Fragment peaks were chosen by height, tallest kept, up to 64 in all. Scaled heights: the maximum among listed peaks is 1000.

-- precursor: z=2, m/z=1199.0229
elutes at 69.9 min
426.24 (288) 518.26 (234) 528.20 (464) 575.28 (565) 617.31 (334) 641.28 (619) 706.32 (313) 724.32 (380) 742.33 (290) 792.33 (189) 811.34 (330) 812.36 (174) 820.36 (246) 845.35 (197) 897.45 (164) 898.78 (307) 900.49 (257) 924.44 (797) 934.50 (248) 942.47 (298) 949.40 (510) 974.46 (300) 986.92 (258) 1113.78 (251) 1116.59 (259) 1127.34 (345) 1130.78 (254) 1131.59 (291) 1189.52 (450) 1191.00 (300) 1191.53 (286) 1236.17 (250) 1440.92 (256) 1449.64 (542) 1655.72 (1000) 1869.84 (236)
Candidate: [Delta:H(2)C(2)]-NEEELTSLDDYIENMGENQK - 40%
Neutral mass: 2396.031 Da
Labelled peaks: 518.26 y4; 528.20 b4; 575.28 y5; 641.28 b5; 706.32 y6; 724.32 b6-18; 742.33 b6; 811.34 b7-18; 820.36 y7; 924.44 b8-18; 949.40 y8; 1655.72 y14; 1869.84 y16

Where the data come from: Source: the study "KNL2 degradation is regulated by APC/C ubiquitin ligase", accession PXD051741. The sample originates from Arabidopsis thaliana. Experimental condition: extract: IgG bead affinity purification, in-gel tryptic digest. Proteins were cut into peptides with trypsin. Acquired on maXis.